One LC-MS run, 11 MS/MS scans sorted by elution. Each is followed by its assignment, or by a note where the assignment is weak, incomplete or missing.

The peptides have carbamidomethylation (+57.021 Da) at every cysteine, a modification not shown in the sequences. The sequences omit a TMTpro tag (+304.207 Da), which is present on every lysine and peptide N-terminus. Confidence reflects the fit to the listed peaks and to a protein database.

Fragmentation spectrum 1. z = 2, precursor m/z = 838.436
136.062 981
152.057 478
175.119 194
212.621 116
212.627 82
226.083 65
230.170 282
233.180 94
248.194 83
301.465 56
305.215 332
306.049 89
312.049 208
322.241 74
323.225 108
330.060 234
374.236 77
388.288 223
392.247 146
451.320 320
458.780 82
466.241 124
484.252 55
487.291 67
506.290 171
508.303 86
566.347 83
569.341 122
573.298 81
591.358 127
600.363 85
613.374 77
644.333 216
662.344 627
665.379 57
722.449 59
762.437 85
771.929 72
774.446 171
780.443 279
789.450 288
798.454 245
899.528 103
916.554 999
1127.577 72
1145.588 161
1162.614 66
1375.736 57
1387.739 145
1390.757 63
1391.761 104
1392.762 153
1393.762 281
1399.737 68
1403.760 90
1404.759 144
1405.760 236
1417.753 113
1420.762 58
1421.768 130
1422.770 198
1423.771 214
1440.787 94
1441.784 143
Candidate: SNSS[Phospho]PPRDK
Certainty: highly likely, 95%
Matched peaks:
136.062 981 none
152.057 478 none
175.119 194 none
212.621 116 none
212.627 82 none
226.083 65 none
230.170 282 none
233.180 94 none
248.194 83 none
301.465 56 none
305.215 332 intact tag
306.049 89 none
312.049 208 none
322.241 74 none
323.225 108 none
330.060 234 none
374.236 77 none
388.288 223 none
392.247 146 b(1)
451.320 320 y(1)
458.780 82 y(5) 2+
466.241 124 int(PPRD)
484.252 55 none
487.291 67 none
506.290 171 b(2)
508.303 86 none
566.347 83 y(2)
569.341 122 none
573.298 81 none
591.358 127 none
600.363 85 none
613.374 77 none
644.333 216 none
662.344 627 b(4)-H3PO4
665.379 57 none
722.449 59 y(3)
762.437 85 none
771.929 72 none
774.446 171 none
780.443 279 none
789.450 288 parent-H3PO4 2+
798.454 245 none
899.528 103 y(5)-NH3
916.554 999 y(5)
1127.577 72 b(8)-H3PO4
1145.588 161 none
1162.614 66 none
1375.736 57 none
1387.739 145 none
1390.757 63 none
1391.761 104 none
1392.762 153 none
1393.762 281 none
1399.737 68 none
1403.760 90 none
1404.759 144 none
1405.760 236 none
1417.753 113 none
1420.762 58 none
1421.768 130 none
1422.770 198 none
1423.771 214 none
1440.787 94 none
1441.784 143 none

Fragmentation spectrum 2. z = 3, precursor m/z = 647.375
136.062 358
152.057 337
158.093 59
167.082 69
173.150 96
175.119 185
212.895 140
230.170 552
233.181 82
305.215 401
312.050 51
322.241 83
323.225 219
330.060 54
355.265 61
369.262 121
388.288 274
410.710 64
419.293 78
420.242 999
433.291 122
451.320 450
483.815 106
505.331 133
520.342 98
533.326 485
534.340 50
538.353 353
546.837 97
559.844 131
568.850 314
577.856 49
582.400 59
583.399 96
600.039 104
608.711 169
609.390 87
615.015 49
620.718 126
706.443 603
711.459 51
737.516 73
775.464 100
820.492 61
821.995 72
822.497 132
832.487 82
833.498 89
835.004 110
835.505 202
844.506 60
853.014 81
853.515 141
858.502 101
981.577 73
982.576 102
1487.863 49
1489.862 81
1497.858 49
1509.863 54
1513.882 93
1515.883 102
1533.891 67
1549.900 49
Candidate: KQTTS[Phospho]PASK
Certainty: almost certain, 98%
Matched peaks:
136.062 358 none
152.057 337 none
158.093 59 none
167.082 69 none
173.150 96 none
175.119 185 none
212.895 140 none
230.170 552 none
233.181 82 none
305.215 401 intact tag
312.050 51 none
322.241 83 none
323.225 219 none
330.060 54 none
355.265 61 none
369.262 121 b(1) 2+
388.288 274 none
410.710 64 none
419.293 78 none
420.242 999 none
433.291 122 b(2) 2+
451.320 450 y(1)
483.815 106 b(3) 2+
505.331 133 none
520.342 98 y(2)-H2O
533.326 485 none
534.340 50 b(4) 2+
538.353 353 y(2)
546.837 97 none
559.844 131 none
568.850 314 b(5)-H3PO4 2+
577.856 49 none
582.400 59 none
583.399 96 none
600.039 104 none
608.711 169 none
609.390 87 y(3)
615.015 49 none
620.718 126 none
706.443 603 y(4)
711.459 51 none
737.516 73 b(1)
775.464 100 y(5)-H3PO4
820.492 61 none
821.995 72 none
822.497 132 none
832.487 82 none
833.498 89 none
835.004 110 none
835.505 202 none
844.506 60 none
853.014 81 none
853.515 141 none
858.502 101 none
981.577 73 none
982.576 102 none
1487.863 49 none
1489.862 81 none
1497.858 49 none
1509.863 54 none
1513.882 93 none
1515.883 102 none
1533.891 67 none
1549.900 49 none

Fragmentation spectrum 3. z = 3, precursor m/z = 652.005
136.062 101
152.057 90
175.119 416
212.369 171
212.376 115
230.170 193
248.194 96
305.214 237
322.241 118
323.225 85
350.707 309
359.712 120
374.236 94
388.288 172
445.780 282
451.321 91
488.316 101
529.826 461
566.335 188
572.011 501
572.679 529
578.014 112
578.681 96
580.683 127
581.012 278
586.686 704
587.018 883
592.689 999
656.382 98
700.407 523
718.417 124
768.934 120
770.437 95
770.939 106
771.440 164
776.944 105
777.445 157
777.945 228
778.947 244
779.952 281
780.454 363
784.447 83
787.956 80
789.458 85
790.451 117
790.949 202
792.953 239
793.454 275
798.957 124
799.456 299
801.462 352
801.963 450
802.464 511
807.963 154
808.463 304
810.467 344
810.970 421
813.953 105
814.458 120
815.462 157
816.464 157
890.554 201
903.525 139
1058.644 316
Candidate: S[Phospho]RTS[Phospho]PAPWKR
Certainty: more likely than not, 70%
Lower-ranked matches: S[Phospho]RT[Phospho]SPAPWKR (less likely, 10%); SRT[Phospho]S[Phospho]PAPWKR (less likely, 5%)
Matched peaks for the first candidate:
136.062 101 none
152.057 90 none
175.119 416 y(1)
212.369 171 none
212.376 115 none
230.170 193 none
248.194 96 none
305.214 237 intact tag
322.241 118 none
323.225 85 none
350.707 309 none
359.712 120 none
374.236 94 none
388.288 172 none
445.780 282 y(4) 2+
451.321 91 none
488.316 101 none
529.826 461 y(6) 2+
566.335 188 none
572.011 501 none
572.679 529 none
578.014 112 none
578.681 96 none
580.683 127 none
581.012 278 none
586.686 704 none
587.018 883 none
592.689 999 none
656.382 98 none
700.407 523 none
718.417 124 none
768.934 120 none
770.437 95 none
770.939 106 none
771.440 164 none
776.944 105 none
777.445 157 none
777.945 228 none
778.947 244 none
779.952 281 none
780.454 363 none
784.447 83 none
787.956 80 none
789.458 85 none
790.451 117 none
790.949 202 none
792.953 239 none
793.454 275 none
798.957 124 none
799.456 299 none
801.462 352 none
801.963 450 none
802.464 511 none
807.963 154 none
808.463 304 none
810.467 344 none
810.970 421 none
813.953 105 none
814.458 120 none
815.462 157 none
816.464 157 none
890.554 201 y(4)
903.525 139 none
1058.644 316 y(6)

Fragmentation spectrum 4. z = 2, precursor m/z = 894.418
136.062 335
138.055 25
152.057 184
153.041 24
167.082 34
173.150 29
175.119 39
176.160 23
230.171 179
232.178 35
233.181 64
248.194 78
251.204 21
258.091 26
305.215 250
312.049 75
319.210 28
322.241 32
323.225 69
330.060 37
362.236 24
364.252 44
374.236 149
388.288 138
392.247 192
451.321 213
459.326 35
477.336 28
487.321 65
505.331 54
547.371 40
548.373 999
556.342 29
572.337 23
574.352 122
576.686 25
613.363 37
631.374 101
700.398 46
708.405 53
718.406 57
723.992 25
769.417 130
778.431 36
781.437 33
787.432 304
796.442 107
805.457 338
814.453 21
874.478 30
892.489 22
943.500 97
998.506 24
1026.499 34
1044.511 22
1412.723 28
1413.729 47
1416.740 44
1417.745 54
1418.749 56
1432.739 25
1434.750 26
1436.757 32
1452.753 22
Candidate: SLS[Phospho]GSS[Phospho]PCPK
Certainty: highly likely, 85%
Lower-ranked matches: SLS[Phospho]GS[Phospho]SPCPK (less likely, 5%); SLSGS[Phospho]S[Phospho]PCPK (less likely, 5%)
Matched peaks for the first candidate:
136.062 335 none
138.055 25 none
152.057 184 none
153.041 24 none
167.082 34 none
173.150 29 none
175.119 39 none
176.160 23 none
230.171 179 none
232.178 35 none
233.181 64 none
248.194 78 none
251.204 21 none
258.091 26 int(PC)
305.215 250 intact tag
312.049 75 none
319.210 28 none
322.241 32 none
323.225 69 none
330.060 37 none
362.236 24 none
364.252 44 a(1)
374.236 149 none
388.288 138 none
392.247 192 b(1)
451.321 213 y(1)
459.326 35 none
477.336 28 a(2)
487.321 65 b(2)-H2O
505.331 54 b(2)
547.371 40 none
548.373 999 y(2)
556.342 29 none
572.337 23 none
574.352 122 b(3)-H3PO4
576.686 25 none
613.363 37 none
631.374 101 b(4)-H3PO4
700.398 46 none
708.405 53 y(3)
718.406 57 b(5)-H3PO4
723.992 25 none
769.417 130 none
778.431 36 none
781.437 33 none
787.432 304 none
796.442 107 none
805.457 338 y(4)
814.453 21 none
874.478 30 y(5)-H3PO4
892.489 22 none
943.500 97 none
998.506 24 none
1026.499 34 none
1044.511 22 none
1412.723 28 none
1413.729 47 none
1416.740 44 none
1417.745 54 none
1418.749 56 none
1432.739 25 none
1434.750 26 none
1436.757 32 none
1452.753 22 none

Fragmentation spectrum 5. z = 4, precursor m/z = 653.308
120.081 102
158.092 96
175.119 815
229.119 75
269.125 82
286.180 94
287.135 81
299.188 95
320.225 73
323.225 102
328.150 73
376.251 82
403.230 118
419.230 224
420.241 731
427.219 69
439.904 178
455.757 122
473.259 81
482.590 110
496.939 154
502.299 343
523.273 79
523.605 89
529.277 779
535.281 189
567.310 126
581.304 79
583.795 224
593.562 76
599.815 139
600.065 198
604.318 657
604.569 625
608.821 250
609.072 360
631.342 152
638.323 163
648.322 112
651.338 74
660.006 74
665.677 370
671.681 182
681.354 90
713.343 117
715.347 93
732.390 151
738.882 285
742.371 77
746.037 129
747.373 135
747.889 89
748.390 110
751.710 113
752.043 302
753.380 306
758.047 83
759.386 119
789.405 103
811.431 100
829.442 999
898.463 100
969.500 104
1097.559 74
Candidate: DFNRT[Phospho]PGSRQAS[Phospho]PTEVVER
Certainty: highly likely, 90%
Lower-ranked matches: DFNRTPGS[Phospho]RQAS[Phospho]PTEVVER (less likely, 10%)
Matched peaks for the first candidate:
120.081 102 Imm-F
158.092 96 y(1)-NH3
175.119 815 y(1)
229.119 75 none
269.125 82 none
286.180 94 none
287.135 81 y(2)-NH3
299.188 95 none
320.225 73 none
323.225 102 none
328.150 73 int(PTE)
376.251 82 none
403.230 118 y(3)
419.230 224 b(4) 2+
420.241 731 b(1)
427.219 69 int(PTEV)
439.904 178 none
455.757 122 none
473.259 81 none
482.590 110 none
496.939 154 none
502.299 343 y(4)
523.273 79 none
523.605 89 none
529.277 779 none
535.281 189 none
567.310 126 b(2)
581.304 79 b(8)-H3PO4 2+
583.795 224 none
593.562 76 none
599.815 139 none
600.065 198 none
604.318 657 none
604.569 625 none
608.821 250 none
609.072 360 none
631.342 152 y(5)
638.323 163 none
648.322 112 none
651.338 74 none
660.006 74 none
665.677 370 none
671.681 182 none
681.354 90 b(3)
713.343 117 none
715.347 93 none
732.390 151 y(6)
738.882 285 none
742.371 77 none
746.037 129 none
747.373 135 none
747.889 89 y(14)-H3PO4 2+
748.390 110 y(14)-H3PO4 2+ 13C
751.710 113 none
752.043 302 none
753.380 306 none
758.047 83 none
759.386 119 none
789.405 103 none
811.431 100 y(7)-H2O
829.442 999 y(7)
898.463 100 y(8)-H3PO4
969.500 104 y(9)-H3PO4
1097.559 74 y(10)-H3PO4

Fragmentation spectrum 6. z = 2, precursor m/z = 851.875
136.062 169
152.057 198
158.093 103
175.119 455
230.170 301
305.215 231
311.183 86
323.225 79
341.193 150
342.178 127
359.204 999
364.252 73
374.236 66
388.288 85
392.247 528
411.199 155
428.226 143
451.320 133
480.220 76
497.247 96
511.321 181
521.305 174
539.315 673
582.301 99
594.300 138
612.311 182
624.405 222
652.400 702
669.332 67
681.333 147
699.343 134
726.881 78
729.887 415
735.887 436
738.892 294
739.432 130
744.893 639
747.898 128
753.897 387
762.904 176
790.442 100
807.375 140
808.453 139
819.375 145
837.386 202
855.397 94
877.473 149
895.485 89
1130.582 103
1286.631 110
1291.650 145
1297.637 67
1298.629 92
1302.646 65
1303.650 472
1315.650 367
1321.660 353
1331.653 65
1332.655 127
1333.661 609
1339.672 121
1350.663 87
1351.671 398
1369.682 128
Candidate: SFISS[Phospho]SPSS[Phospho]PSR
Certainty: highly likely, 85%
Lower-ranked matches: SFISSS[Phospho]PSS[Phospho]PSR (less likely, 5%)
Matched peaks for the first candidate:
136.062 169 none
152.057 198 none
158.093 103 y(1)-NH3
175.119 455 y(1)
230.170 301 none
305.215 231 intact tag
311.183 86 none
323.225 79 none
341.193 150 y(3)-H2O
342.178 127 y(3)-NH3
359.204 999 y(3)
364.252 73 a(1)
374.236 66 none
388.288 85 none
392.247 528 b(1)
411.199 155 none
428.226 143 y(4)-H3PO4
451.320 133 none
480.220 76 none
497.247 96 none
511.321 181 a(2)
521.305 174 b(2)-H2O
539.315 673 b(2)
582.301 99 none
594.300 138 none
612.311 182 y(6)-H3PO4
624.405 222 a(3)
652.400 702 b(3)
669.332 67 none
681.333 147 none
699.343 134 y(7)-H3PO4
726.881 78 none
729.887 415 none
735.887 436 none
738.892 294 none
739.432 130 b(4)
744.893 639 none
747.898 128 none
753.897 387 none
762.904 176 none
790.442 100 none
807.375 140 none
808.453 139 b(5)-H3PO4
819.375 145 none
837.386 202 none
855.397 94 none
877.473 149 none
895.485 89 b(6)-H3PO4
1130.582 103 none
1286.631 110 none
1291.650 145 none
1297.637 67 none
1298.629 92 none
1302.646 65 none
1303.650 472 none
1315.650 367 none
1321.660 353 none
1331.653 65 none
1332.655 127 none
1333.661 609 none
1339.672 121 none
1350.663 87 none
1351.671 398 none
1369.682 128 none

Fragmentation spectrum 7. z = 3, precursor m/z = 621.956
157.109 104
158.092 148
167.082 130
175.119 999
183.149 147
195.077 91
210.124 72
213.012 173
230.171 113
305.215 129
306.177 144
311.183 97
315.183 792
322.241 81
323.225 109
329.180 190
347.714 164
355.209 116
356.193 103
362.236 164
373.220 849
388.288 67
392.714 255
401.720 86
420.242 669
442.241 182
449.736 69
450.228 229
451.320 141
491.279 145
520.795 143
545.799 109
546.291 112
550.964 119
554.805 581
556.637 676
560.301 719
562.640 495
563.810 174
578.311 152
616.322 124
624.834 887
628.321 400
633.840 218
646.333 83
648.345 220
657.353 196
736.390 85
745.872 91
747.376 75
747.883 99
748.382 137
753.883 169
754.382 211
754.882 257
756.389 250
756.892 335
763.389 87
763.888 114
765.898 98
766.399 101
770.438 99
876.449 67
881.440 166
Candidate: DAS[Phospho]PINRWS[Phospho]PTR
Certainty: almost certain, 99%
Matched peaks:
157.109 104 y(1)-H2O
158.092 148 y(1)-NH3
167.082 130 none
175.119 999 y(1)
183.149 147 none
195.077 91 none
210.124 72 none
213.012 173 none
230.171 113 none
305.215 129 intact tag
306.177 144 none
311.183 97 none
315.183 792 none
322.241 81 none
323.225 109 none
329.180 190 none
347.714 164 none
355.209 116 y(3)-H2O
356.193 103 y(3)-NH3
362.236 164 none
373.220 849 y(3)
388.288 67 none
392.714 255 y(6)-H3PO4 2+
401.720 86 none
420.242 669 b(1)
442.241 182 y(4)-H3PO4
449.736 69 y(7)-H3PO4 2+
450.228 229 none
451.320 141 none
491.279 145 b(2)
520.795 143 b(7)-H3PO4 2+
545.799 109 none
546.291 112 none
550.964 119 none
554.805 581 y(9)-H3PO4 2+
556.637 676 none
560.301 719 b(3)-H3PO4
562.640 495 none
563.810 174 none
578.311 152 none
616.322 124 none
624.834 887 none
628.321 400 y(5)-H3PO4
633.840 218 none
646.333 83 none
648.345 220 none
657.353 196 b(4)-H3PO4
736.390 85 none
745.872 91 b(10)-H3PO4 2+
747.376 75 none
747.883 99 none
748.382 137 none
753.883 169 none
754.382 211 none
754.882 257 none
756.389 250 none
756.892 335 none
763.389 87 none
763.888 114 none
765.898 98 none
766.399 101 none
770.438 99 b(5)-H3PO4
876.449 67 none
881.440 166 none

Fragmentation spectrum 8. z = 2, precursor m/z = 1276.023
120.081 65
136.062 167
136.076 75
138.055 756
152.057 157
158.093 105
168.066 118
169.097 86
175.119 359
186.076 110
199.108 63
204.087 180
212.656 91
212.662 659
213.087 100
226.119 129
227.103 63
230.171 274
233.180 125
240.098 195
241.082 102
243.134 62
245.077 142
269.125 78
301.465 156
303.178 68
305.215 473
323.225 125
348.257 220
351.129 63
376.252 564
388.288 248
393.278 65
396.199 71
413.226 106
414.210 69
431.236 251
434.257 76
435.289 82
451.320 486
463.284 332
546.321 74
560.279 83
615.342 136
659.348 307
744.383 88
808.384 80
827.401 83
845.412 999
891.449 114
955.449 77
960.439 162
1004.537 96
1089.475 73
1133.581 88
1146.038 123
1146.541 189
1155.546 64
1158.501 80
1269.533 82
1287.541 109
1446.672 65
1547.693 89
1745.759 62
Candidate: ASM[Oxidation]S[Phospho]EFLES[Phospho]EDGEVEQQR
Certainty: almost certain, 98%
Matched peaks:
120.081 65 Imm-F
136.062 167 none
136.076 75 none
138.055 756 none
152.057 157 none
158.093 105 y(1)-NH3
168.066 118 none
169.097 86 none
175.119 359 y(1)
186.076 110 none
199.108 63 none
204.087 180 none
212.656 91 none
212.662 659 none
213.087 100 none
226.119 129 none
227.103 63 none
230.171 274 none
233.180 125 none
240.098 195 none
241.082 102 none
243.134 62 none
245.077 142 none
269.125 78 none
301.465 156 none
303.178 68 y(2)
305.215 473 intact tag
323.225 125 none
348.257 220 a(1)
351.129 63 none
376.252 564 b(1)
388.288 248 none
393.278 65 none
396.199 71 none
413.226 106 y(3)-H2O
414.210 69 y(3)-NH3
431.236 251 y(3)
434.257 76 none
435.289 82 a(2)
451.320 486 none
463.284 332 b(2)
546.321 74 b(3)-CH4SO
560.279 83 y(4)
615.342 136 none
659.348 307 y(5)
744.383 88 none
808.384 80 b(5)-H3PO4
827.401 83 y(7)-H2O
845.412 999 y(7)
891.449 114 none
955.449 77 b(6)-H3PO4
960.439 162 y(8)
1004.537 96 none
1089.475 73 y(9)
1133.581 88 none
1146.038 123 none
1146.541 189 none
1155.546 64 none
1158.501 80 y(10)-H3PO4
1269.533 82 none
1287.541 109 y(11)-H3PO4
1446.672 65 none
1547.693 89 y(13)-H3PO4
1745.759 62 none

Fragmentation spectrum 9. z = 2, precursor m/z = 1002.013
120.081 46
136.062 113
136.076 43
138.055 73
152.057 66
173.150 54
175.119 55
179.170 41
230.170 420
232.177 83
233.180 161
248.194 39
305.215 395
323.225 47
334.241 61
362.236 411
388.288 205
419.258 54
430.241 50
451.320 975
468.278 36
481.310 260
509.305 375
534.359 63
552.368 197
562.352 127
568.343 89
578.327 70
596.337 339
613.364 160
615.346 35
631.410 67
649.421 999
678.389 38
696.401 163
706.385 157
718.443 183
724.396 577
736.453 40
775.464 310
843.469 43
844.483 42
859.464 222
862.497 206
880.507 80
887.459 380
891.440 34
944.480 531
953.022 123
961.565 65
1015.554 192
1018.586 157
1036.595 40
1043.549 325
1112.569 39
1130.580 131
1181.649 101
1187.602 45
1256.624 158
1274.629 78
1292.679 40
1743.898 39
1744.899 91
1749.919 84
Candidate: GFSQYGVSGS[Phospho]PTK
Certainty: almost certain, 99%
Matched peaks:
120.081 46 Imm-F
136.062 113 none
136.076 43 Imm-Y
138.055 73 none
152.057 66 none
173.150 54 none
175.119 55 none
179.170 41 none
230.170 420 none
232.177 83 none
233.180 161 none
248.194 39 none
305.215 395 intact tag
323.225 47 none
334.241 61 a(1)
362.236 411 b(1)
388.288 205 none
419.258 54 none
430.241 50 none
451.320 975 y(1)
468.278 36 none
481.310 260 a(2)
509.305 375 b(2)
534.359 63 y(2)-H2O
552.368 197 y(2)
562.352 127 none
568.343 89 a(3)
578.327 70 b(3)-H2O
596.337 339 b(3)
613.364 160 none
615.346 35 none
631.410 67 y(3)-H2O
649.421 999 y(3)
678.389 38 none
696.401 163 a(4)
706.385 157 b(4)-H2O
718.443 183 y(4)-H3PO4
724.396 577 b(4)
736.453 40 none
775.464 310 y(5)-H3PO4
843.469 43 none
844.483 42 none
859.464 222 a(5)
862.497 206 y(6)-H3PO4
880.507 80 none
887.459 380 b(5)
891.440 34 none
944.480 531 b(6)
953.022 123 parent-H3PO4 2+
961.565 65 y(7)-H3PO4
1015.554 192 a(7)
1018.586 157 y(8)-H3PO4
1036.595 40 none
1043.549 325 b(7)
1112.569 39 b(8)-H2O
1130.580 131 b(8)
1181.649 101 y(9)-H3PO4
1187.602 45 b(9)
1256.624 158 b(10)-H3PO4
1274.629 78 none
1292.679 40 none
1743.898 39 none
1744.899 91 none
1749.919 84 none

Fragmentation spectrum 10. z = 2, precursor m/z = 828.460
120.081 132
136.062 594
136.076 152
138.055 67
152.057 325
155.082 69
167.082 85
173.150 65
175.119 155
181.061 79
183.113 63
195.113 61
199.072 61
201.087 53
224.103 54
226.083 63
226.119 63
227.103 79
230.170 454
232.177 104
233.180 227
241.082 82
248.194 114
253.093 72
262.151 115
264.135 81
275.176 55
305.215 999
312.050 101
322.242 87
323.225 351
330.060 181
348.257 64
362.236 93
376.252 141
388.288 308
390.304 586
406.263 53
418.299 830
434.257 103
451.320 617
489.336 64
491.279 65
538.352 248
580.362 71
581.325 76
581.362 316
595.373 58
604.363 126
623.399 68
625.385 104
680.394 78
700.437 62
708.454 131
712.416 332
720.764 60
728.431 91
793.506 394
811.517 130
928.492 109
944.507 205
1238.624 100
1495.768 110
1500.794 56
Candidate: IYFTDSSSK
Certainty: almost certain, 99%
Matched peaks:
120.081 132 Imm-F
136.062 594 none
136.076 152 Imm-Y
138.055 67 none
152.057 325 none
155.082 69 none
167.082 85 none
173.150 65 none
175.119 155 none
181.061 79 none
183.113 63 none
195.113 61 none
199.072 61 none
201.087 53 none
224.103 54 none
226.083 63 none
226.119 63 none
227.103 79 none
230.170 454 none
232.177 104 none
233.180 227 none
241.082 82 none
248.194 114 none
253.093 72 none
262.151 115 none
264.135 81 none
275.176 55 none
305.215 999 intact tag
312.050 101 none
322.242 87 none
323.225 351 none
330.060 181 none
348.257 64 none
362.236 93 none
376.252 141 none
388.288 308 none
390.304 586 a(1)
406.263 53 none
418.299 830 b(1)
434.257 103 none
451.320 617 y(1)
489.336 64 none
491.279 65 none
538.352 248 y(2)
580.362 71 none
581.325 76 none
581.362 316 b(2)
595.373 58 none
604.363 126 none
623.399 68 none
625.385 104 y(3)
680.394 78 none
700.437 62 a(3)
708.454 131 none
712.416 332 y(4)
720.764 60 none
728.431 91 b(3)
793.506 394 none
811.517 130 none
928.492 109 y(6)
944.507 205 b(5)
1238.624 100 y(8)
1495.768 110 none
1500.794 56 none

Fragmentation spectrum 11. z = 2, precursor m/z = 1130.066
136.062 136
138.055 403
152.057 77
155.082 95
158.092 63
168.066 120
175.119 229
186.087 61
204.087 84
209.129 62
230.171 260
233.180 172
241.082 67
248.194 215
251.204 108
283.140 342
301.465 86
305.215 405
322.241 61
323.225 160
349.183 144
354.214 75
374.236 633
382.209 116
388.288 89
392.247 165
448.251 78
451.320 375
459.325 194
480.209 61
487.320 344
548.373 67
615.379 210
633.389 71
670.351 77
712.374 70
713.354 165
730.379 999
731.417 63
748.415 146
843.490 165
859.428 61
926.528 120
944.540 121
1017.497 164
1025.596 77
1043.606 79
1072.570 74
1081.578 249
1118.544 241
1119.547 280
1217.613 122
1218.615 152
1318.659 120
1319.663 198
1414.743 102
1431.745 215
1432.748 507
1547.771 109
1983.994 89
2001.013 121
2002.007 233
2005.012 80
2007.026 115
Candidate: S[Phospho]IQDLTVTGTEPGQVSSR
Certainty: almost certain, 98%
Matched peaks:
136.062 136 none
138.055 403 none
152.057 77 none
155.082 95 none
158.092 63 y(1)-NH3
168.066 120 none
175.119 229 y(1)
186.087 61 none
204.087 84 none
209.129 62 none
230.171 260 none
233.180 172 none
241.082 67 none
248.194 215 none
251.204 108 none
283.140 342 int(PGQ)
301.465 86 none
305.215 405 intact tag
322.241 61 none
323.225 160 none
349.183 144 y(3)
354.214 75 none
374.236 633 none
382.209 116 int(PGQV)
388.288 89 none
392.247 165 none
448.251 78 y(4)
451.320 375 none
459.325 194 none
480.209 61 none
487.320 344 b(2)-H3PO4
548.373 67 none
615.379 210 b(3)-H3PO4
633.389 71 none
670.351 77 none
712.374 70 y(7)-H2O
713.354 165 b(3)
730.379 999 y(7)
731.417 63 none
748.415 146 none
843.490 165 b(5)-H3PO4
859.428 61 y(8)
926.528 120 none
944.540 121 b(6)-H3PO4
1017.497 164 y(10)
1025.596 77 none
1043.606 79 b(7)-H3PO4
1072.570 74 none
1081.578 249 none
1118.544 241 y(11)
1119.547 280 y(11) 13C
1217.613 122 y(12)
1218.615 152 y(12) 13C
1318.659 120 y(13)
1319.663 198 none
1414.743 102 none
1431.745 215 y(14)
1432.748 507 none
1547.771 109 none
1983.994 89 none
2001.013 121 none
2002.007 233 none
2005.012 80 none
2007.026 115 none

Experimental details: This one is from Mus musculus. Sample details: run type: fraction series; material: leukemia cells from xenograft; health: CRLF2-rearranged Ph-like B-cell acute lymphoblastic leukemia; treatment: ruxolitinib in vivo; extract: TiO2 phosphopeptide enrichment; mixed channels: ruxolitinib 0, 3, 7, 28, 56 days in two xenograft models; fraction: 8. The protein sample was treated with trypsin for digestion. How were the spectra acquired? On Q Exactive HF, using HCD.